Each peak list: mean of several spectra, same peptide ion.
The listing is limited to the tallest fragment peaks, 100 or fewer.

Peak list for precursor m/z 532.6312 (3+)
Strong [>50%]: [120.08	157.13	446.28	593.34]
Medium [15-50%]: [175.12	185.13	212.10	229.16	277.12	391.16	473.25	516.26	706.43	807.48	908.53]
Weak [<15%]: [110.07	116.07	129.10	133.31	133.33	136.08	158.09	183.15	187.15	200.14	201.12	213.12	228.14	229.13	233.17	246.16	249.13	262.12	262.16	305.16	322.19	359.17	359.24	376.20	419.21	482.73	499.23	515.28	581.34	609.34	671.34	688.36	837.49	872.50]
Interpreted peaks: imm(F) 120.08, y5 593.34, a2 157.13, y4 446.28, y1 175.12, y7 807.48, b2 185.13, int FEN 391.16, y6 706.43, int FE 277.12, y8 908.53, int FE-CO 249.13, y3 359.24, int NL-CO 200.14, y2 246.16, y2-NH3 229.13, b6-NH3 671.34, int SL 201.12, int NL 228.14, y1-NH3 158.09
Possible identities:
1. AIFENLTTLFSLAR | firm
Calculated mass: 1594.8719 Da
Bond coverage: 9 of 13
Residues the ladder does not order: A1-I2, F3-L6

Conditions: Sample organism: Escherichia coli. The experiment used HCD for fragmentation.